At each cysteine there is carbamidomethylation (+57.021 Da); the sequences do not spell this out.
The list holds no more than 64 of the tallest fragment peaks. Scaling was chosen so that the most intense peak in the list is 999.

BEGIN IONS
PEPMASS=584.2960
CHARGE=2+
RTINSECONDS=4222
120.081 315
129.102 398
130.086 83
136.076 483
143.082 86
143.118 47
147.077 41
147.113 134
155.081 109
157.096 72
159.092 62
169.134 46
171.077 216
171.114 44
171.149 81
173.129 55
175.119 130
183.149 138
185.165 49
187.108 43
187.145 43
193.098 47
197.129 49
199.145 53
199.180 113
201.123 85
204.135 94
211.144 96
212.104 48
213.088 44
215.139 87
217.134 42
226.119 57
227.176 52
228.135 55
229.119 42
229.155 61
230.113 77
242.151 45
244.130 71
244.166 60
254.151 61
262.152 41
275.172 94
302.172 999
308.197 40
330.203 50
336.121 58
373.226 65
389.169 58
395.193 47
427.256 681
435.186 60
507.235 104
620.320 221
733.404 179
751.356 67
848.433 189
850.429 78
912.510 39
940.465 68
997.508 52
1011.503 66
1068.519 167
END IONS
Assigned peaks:
175.119  y1+
262.152  y2+
507.235  y4+
620.320  y5+
733.404  y6+
848.433  y7+
1011.503  y8+
1068.519  y9+
157.096  b2+
435.186  b4+
129.102  a2+
336.121  internal GYD
136.076  Imm-Y
Proposed peptide: VGYDLLNMSR - 0.99
Modifications: none
Calculated monoisotopic mass: 1166.5754 Da
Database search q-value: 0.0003
Measured neutral mass: 1166.577 Da
Order not fixed by the main ion series: N7-M8

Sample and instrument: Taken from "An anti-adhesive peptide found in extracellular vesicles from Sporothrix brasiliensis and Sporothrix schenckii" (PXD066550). Organism(s): Sporothrix sp. The proteins underwent trypsin digestion. The measurements used Orbitrap Exploris 480 as the mass spectrometer and HCD for fragmentation.